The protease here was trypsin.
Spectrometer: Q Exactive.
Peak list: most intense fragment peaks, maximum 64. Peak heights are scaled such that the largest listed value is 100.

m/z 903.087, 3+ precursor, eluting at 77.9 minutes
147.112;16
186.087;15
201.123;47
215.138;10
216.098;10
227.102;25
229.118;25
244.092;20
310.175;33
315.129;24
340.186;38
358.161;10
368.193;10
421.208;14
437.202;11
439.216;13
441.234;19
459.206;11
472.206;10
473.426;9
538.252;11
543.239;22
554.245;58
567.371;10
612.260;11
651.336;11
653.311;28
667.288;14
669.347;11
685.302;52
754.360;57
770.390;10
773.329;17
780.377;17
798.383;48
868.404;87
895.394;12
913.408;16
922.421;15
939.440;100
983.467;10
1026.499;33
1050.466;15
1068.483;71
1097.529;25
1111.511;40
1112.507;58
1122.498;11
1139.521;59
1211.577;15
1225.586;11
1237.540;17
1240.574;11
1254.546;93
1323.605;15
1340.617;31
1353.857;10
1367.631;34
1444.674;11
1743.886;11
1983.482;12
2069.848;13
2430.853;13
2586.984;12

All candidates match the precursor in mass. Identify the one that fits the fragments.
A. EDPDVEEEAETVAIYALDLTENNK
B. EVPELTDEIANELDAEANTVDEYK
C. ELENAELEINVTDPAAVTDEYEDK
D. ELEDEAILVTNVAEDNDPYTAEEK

(B)

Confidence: 98%
Annotated peaks:
| m/z | ion |
|---|---|
| 147.112 | y1 |
| 186.087 | internal-AN |
| 201.123 | a2 |
| 215.138 | internal-LT |
| 216.098 | internal-NT |
| 227.102 | internal-PE |
| 229.118 | b2 |
| 244.092 | internal-NE |
| 310.175 | y2 |
| 315.129 | internal-ANE |
| 340.186 | internal-PEL |
| 358.161 | internal-DEI |
| 421.208 | y3-18 |
| 437.202 | b4-18 |
| 439.216 | y3 |
| 441.234 | internal-PELT |
| 459.206 | internal-ELTD |
| 472.206 | internal-NELD |
| 554.245 | y4 |
| 651.336 | b6-18 |
| 653.311 | y5 |
| 669.347 | b6 |
| 685.302 | internal-PELTDE |
| 754.360 | y6 |
| 868.404 | y7 |
| 913.408 | b8 |
| 922.421 | y8-17 |
| 939.440 | y8 |
| 1026.499 | b9 |
| 1050.466 | y9-18 |
| 1068.483 | y9 |
| 1097.529 | b10 |
| 1122.498 | y10-17 |
| 1139.521 | y10 |
| 1211.577 | b11 |
| 1254.546 | y11 |
| 1340.617 | b12 |
| 1367.631 | y12 |